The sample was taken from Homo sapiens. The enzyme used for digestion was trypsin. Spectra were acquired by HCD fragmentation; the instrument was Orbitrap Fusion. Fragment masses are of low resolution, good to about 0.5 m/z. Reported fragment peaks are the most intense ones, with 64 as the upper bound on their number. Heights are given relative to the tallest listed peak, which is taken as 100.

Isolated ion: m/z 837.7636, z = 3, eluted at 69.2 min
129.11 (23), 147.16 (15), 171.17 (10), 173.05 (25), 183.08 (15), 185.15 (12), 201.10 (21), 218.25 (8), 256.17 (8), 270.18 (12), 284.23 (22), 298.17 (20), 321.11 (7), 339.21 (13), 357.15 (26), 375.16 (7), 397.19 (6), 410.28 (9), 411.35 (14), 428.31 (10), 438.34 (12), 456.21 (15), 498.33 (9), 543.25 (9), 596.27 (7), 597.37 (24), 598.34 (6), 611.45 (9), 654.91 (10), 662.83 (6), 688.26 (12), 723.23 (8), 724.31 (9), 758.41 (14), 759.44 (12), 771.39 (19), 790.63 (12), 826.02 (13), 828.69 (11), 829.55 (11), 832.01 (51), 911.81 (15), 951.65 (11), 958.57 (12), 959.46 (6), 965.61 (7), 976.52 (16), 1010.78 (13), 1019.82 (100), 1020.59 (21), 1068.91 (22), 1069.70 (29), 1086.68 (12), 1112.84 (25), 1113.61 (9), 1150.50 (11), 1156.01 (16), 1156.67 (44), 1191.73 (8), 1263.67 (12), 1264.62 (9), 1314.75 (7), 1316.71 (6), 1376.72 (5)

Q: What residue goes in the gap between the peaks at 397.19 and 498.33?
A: Delta = 101.14; match: threonine (T) (residue mass 101.05).

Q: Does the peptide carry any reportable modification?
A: None.

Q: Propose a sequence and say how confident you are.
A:
#1 EASSVSEELHKEVQEAFLTLHK | almost certain

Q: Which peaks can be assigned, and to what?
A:
* 129.11 = y1-18
* 147.16 = y1
* 173.05 = a2
* 183.08 = b2-18
* 201.10 = b2
* 270.18 = b3-18
* 284.23 = y2
* 357.15 = b4-18
* 375.16 = b4
* 397.19 = y3
* 456.21 = b5-18
* 498.33 = y4
* 543.25 = b6-18
* 611.45 = y5
* 654.91 = b12-18^2+
* 758.41 = y6
* 771.39 = y20^3+
* 790.63 = y13^2+
* 829.55 = y7
* 832.01 = precursor-18^3+
* 911.81 = y15^2+
* 958.57 = y8
* 959.46 = y8 M+1
* 1019.82 = y17^2+
* 1086.68 = y9
* 1112.84 = y19^2+
* 1156.01 = y20^2+
* 1191.73 = y21^2+
* 1314.75 = y11

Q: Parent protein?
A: Alpha-ketoglutarate-dependent dioxygenase FTO (FTO, Q9C0B1), residues 53 to 74.

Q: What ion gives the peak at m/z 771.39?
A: The m/z 771.39 peak is y20^3+, meaning the last 20 residues (SSVSEELHKEVQEAFLTLHK), charge 3+.